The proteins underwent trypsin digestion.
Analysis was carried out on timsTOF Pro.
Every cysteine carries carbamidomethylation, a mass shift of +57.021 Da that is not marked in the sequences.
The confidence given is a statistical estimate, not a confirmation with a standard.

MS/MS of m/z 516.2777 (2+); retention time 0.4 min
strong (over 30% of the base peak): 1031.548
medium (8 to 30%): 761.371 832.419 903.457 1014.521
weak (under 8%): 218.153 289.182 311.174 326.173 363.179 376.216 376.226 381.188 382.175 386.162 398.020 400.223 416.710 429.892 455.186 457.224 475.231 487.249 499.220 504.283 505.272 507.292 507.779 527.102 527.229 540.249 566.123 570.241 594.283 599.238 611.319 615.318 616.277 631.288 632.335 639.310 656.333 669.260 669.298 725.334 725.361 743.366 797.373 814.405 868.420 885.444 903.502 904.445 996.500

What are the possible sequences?
1) KAAEQQSAAK | 0.99

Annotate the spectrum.
218.15  y2 +AK
289.18  y3 +A
376.22  y4 +S
504.28  y5 +Q
632.34  y6 +Q
761.37  y7 +E
381.19  y7++
832.42  y8 +A
416.71  y8++
903.46  y9 +A
400.22  b4
656.33  b6 +QQ
743.37  b7 +S
814.41  b8 +A
885.44  b9 +A
487.25  y5-NH3
615.32  y6-NH3
639.31  b6-NH3
725.36  b7-H2O
363.18  b7-H2O++
797.37  b8-NH3
868.42  b9-NH3
1031.55  p

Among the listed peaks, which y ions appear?
y2, y3, y4, y5, y6, y7, y8 and y9.

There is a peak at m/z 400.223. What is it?
The identity of the m/z 400.223 peak is b4: the first 4 residues (KAAE), charge 1+.

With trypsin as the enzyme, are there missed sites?
Yes: after K1 (1 in all).